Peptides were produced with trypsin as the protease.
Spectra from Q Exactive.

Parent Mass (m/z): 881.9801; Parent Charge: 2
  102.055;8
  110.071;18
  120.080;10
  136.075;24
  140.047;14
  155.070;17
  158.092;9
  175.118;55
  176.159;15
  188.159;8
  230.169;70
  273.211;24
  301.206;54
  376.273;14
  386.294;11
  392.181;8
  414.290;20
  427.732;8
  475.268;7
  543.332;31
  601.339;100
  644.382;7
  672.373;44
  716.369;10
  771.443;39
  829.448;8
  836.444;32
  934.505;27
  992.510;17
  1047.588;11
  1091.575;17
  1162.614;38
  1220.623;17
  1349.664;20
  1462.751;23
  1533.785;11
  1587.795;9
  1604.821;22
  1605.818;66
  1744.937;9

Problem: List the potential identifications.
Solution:
* (+229.16)-ALEEVYLDANQLR | almost certain, 99%

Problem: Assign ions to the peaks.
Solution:
- y1, 175.118
- y5, 601.339
- y6, 716.369
- y7, 829.448
- y8, 992.510
- y9, 1091.575
- y10, 1220.623
- y11, 1349.664
- y12, 1462.751
- b1, 301.206
- b2, 414.290
- b3, 543.332
- b4, 672.373
- b5, 771.443
- b6, 934.505
- b7, 1047.588
- b8, 1162.614
- y1-NH3, 158.092
- a1, 273.211
- a2, 386.294
- a4, 644.382
- internal-EVY, 392.181
- imm. E, 102.055
- imm. Y, 136.075
- tag ion, 230.169

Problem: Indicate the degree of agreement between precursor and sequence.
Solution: Since the calculated m/z is 881.9805, the error works out to -0.4 ppm.

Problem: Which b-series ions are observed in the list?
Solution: b1, b2, b3, b4, b5, b6, b7 and b8.